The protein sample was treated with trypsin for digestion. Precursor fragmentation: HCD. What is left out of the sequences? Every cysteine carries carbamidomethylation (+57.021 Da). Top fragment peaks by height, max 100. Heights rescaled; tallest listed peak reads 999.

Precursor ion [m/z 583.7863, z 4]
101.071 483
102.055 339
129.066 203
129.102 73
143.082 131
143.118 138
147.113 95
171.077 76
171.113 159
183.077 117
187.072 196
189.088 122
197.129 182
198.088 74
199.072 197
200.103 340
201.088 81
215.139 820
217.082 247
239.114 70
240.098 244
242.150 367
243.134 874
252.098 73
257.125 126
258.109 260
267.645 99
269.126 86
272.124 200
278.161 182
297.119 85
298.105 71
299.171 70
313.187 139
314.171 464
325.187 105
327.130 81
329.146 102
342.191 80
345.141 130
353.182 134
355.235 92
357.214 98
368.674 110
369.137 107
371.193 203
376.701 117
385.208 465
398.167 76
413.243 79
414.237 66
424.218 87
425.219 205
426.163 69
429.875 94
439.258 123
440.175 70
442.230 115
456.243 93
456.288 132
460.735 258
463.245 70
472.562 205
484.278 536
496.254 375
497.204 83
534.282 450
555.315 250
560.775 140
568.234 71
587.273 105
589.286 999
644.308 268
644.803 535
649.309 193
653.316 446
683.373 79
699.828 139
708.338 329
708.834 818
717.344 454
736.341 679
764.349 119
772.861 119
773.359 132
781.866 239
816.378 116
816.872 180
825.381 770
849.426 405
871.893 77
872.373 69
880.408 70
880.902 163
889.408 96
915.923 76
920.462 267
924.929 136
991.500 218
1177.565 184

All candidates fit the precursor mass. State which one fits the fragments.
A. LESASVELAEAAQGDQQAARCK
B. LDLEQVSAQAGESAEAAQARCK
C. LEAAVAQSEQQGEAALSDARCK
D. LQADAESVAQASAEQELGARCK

Answer: C

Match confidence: almost certain, 99%
Annotated peaks:
* 101.07 = imm(Q)
* 102.06 = imm(E)
* 129.10 = y1-H2O
* 143.08 = internal-AA
* 143.12 = internal-AV-CO
* 147.11 = y1
* 171.11 = internal-AV
* 183.08 = internal-EA-H2O
* 187.07 = internal-GE
* 189.09 = internal-SE-CO
* 199.07 = internal-SE-H2O
* 200.10 = internal-AQ
* 201.09 = internal-EA
* 215.14 = a2
* 217.08 = internal-SE
* 240.10 = internal-EQ-H2O
* 242.15 = internal-AAV
* 243.13 = b2
* 257.13 = internal-QQ
* 258.11 = internal-EQ
* 267.65 = y4²⁺
* 272.12 = internal-EAA
* 299.17 = internal-VAQ
* 313.19 = internal-AAVA
* 314.17 = b3
* 327.13 = internal-QSE-H2O
* 329.15 = internal-GEAA
* 345.14 = internal-QSE
* 357.21 = a4
* 368.67 = y6²⁺
* 371.19 = internal-EAAV
* 385.21 = b4
* 425.22 = y7²⁺
* 460.74 = y8²⁺
* 463.25 = y3
* 484.28 = b5
* 496.25 = y9²⁺
* 534.28 = y4
* 555.32 = b6
* 560.78 = y10²⁺
* 589.29 = y11²⁺
* 644.31 = y12-H2O²⁺
* 644.80 = y12-NH3²⁺
* 649.31 = y5
* 653.32 = y12²⁺
* 683.37 = b7
* 708.34 = y13-H2O²⁺
* 708.83 = y13-NH3²⁺
* 717.34 = y13²⁺
* 736.34 = y6
* 772.86 = y14-H2O²⁺
* 773.36 = y14-NH3²⁺
* 781.87 = y14²⁺
* 816.38 = y15-H2O²⁺
* 816.87 = y15-NH3²⁺
* 825.38 = y15²⁺
* 849.43 = y7
* 880.41 = y16-H2O²⁺
* 880.90 = y16-NH3²⁺
* 889.41 = y16²⁺
* 915.92 = y17-H2O²⁺
* 920.46 = y8
* 924.93 = y17²⁺
* 991.50 = y9
* 1177.57 = y11